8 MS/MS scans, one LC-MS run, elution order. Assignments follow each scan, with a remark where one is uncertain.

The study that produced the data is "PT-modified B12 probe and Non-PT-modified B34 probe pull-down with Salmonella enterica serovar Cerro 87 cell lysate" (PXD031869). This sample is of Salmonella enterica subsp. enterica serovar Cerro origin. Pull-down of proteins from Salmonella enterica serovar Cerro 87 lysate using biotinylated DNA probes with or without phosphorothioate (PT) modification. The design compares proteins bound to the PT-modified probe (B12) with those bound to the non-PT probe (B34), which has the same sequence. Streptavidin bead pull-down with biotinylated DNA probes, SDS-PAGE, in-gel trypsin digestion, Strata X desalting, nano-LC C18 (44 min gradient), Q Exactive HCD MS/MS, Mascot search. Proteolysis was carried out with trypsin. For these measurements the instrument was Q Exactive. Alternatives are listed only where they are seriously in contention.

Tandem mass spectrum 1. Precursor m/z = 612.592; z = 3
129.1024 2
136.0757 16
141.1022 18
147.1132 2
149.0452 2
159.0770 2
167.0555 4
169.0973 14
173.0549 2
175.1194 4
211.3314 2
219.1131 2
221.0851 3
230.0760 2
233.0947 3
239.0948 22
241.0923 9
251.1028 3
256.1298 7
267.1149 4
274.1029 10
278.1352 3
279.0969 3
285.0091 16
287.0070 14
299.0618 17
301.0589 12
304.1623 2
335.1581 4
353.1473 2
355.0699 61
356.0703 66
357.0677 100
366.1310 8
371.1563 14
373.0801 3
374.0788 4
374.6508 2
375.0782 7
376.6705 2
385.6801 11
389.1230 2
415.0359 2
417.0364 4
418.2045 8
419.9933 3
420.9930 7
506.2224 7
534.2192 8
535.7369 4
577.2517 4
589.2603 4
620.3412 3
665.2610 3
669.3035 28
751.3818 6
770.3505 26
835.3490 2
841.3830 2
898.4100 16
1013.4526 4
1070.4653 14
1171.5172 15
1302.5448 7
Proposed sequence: no peptide assigned

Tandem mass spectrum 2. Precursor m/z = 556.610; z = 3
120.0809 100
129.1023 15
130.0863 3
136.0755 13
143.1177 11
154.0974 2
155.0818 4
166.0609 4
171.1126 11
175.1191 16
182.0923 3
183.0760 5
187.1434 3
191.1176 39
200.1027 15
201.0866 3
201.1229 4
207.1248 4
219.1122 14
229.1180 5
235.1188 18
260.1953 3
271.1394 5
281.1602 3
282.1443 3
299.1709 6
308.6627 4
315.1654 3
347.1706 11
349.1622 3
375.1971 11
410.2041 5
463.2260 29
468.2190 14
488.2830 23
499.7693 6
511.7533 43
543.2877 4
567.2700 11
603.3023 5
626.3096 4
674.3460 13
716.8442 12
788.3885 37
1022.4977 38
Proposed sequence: no confident match

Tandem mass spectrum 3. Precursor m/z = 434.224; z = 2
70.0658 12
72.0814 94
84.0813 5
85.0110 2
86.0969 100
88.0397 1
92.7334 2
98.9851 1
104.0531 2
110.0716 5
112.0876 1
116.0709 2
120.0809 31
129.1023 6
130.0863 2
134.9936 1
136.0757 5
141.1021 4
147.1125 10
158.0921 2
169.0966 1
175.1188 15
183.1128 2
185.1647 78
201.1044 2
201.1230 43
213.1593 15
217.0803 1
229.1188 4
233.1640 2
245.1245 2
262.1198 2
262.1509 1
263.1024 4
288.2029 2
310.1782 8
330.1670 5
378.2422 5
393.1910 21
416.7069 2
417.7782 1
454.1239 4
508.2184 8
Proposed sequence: VLFDMSR (80%)
Annotation:
  72.0814 immonium V
  86.0969 immonium L/I
  88.0397 immonium D
  104.0531 immonium M
  112.0876 immonium R-NH3
  120.0809 immonium F
  158.0921 y1-NH3
  175.1188 y1
  185.1647 a2
  213.1593 b2
  245.1245 y2-NH3
  262.1509 y2
  263.1024 FD internal
  393.1910 y3
  508.2184 y4

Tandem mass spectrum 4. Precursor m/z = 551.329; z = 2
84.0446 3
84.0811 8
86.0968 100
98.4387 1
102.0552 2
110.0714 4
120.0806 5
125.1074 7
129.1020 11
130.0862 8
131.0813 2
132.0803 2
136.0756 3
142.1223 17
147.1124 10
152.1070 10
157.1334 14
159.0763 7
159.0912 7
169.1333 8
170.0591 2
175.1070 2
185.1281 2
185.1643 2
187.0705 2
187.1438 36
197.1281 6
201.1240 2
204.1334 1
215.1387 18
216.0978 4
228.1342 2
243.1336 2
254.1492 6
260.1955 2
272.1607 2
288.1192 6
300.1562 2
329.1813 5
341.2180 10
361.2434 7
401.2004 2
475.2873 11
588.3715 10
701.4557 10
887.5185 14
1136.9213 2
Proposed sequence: IASELGITGLK (85%)
Molecular formula: C49H88N12O16
Annotation:
  84.0446 immonium E-H2O
  84.0811 immonium K-NH3
  86.0968 immonium L/I
  102.0552 immonium E
  129.1020 y1-H2O
  130.0862 y1-NH3
  131.0813 AS-CO internal
  147.1124 y1
  157.1334 a2
  159.0763 AS internal
  185.1281 b2
  187.1438 IT-CO internal
  197.1281 IT-H2O internal
  215.1387 IT internal
  243.1336 EL internal
  254.1492 b3-H2O
  260.1955 y2
  272.1607 b3
  288.1192 ASE internal
  300.1562 ELG internal
  329.1813 GITG internal
  401.2004 b4
  588.3715 y6
  701.4557 y7

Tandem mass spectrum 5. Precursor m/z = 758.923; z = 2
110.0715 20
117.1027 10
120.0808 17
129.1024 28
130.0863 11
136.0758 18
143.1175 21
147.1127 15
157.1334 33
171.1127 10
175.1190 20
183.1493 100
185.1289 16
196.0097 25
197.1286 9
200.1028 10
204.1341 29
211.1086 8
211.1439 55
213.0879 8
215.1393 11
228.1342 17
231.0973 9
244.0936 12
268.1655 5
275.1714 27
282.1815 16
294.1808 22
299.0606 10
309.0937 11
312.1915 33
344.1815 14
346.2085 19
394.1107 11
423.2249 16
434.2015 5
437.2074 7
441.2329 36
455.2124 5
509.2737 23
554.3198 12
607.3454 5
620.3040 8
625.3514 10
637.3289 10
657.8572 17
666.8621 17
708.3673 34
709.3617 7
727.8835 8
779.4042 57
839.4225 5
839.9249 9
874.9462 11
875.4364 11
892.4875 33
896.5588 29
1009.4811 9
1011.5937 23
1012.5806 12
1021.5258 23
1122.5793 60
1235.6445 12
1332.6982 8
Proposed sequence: no confident match

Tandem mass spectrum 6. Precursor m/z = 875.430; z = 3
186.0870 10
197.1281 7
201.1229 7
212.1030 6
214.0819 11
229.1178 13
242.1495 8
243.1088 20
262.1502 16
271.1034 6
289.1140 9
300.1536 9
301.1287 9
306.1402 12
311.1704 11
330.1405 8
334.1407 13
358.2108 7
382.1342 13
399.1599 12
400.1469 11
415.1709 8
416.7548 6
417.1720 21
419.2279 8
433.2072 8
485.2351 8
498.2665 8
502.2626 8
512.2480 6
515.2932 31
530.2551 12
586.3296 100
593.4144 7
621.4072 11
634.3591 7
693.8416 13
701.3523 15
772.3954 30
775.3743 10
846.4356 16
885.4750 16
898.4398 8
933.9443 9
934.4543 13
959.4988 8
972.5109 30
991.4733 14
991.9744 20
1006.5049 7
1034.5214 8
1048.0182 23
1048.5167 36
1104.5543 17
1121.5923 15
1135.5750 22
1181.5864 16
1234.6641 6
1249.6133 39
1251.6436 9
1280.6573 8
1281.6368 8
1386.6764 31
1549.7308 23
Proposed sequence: not identified

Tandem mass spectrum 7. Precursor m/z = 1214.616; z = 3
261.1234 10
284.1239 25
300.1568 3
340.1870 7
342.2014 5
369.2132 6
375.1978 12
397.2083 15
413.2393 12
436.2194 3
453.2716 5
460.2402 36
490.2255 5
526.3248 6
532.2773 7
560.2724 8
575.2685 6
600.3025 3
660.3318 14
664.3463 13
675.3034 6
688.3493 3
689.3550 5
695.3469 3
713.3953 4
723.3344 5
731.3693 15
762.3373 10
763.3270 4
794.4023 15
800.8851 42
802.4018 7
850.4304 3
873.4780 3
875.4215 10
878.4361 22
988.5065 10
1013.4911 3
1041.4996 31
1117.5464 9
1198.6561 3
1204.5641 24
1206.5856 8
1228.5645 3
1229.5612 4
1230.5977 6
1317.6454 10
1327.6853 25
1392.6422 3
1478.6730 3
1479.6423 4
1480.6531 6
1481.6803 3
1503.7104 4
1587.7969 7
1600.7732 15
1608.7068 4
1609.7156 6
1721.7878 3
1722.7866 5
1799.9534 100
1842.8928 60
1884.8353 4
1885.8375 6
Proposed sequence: unidentified

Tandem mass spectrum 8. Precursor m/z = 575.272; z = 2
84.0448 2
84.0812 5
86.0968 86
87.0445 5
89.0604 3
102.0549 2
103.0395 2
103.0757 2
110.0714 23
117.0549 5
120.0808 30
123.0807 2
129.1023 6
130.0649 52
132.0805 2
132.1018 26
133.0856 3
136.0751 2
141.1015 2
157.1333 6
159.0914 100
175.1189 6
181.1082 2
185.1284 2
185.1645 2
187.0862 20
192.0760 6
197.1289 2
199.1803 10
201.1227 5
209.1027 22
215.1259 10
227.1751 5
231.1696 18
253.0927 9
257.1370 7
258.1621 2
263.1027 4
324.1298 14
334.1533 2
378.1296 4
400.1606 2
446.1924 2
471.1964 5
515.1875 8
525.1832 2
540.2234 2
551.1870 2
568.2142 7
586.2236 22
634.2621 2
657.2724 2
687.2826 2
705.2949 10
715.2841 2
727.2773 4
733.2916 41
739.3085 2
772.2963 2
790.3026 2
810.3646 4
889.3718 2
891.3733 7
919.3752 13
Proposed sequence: none found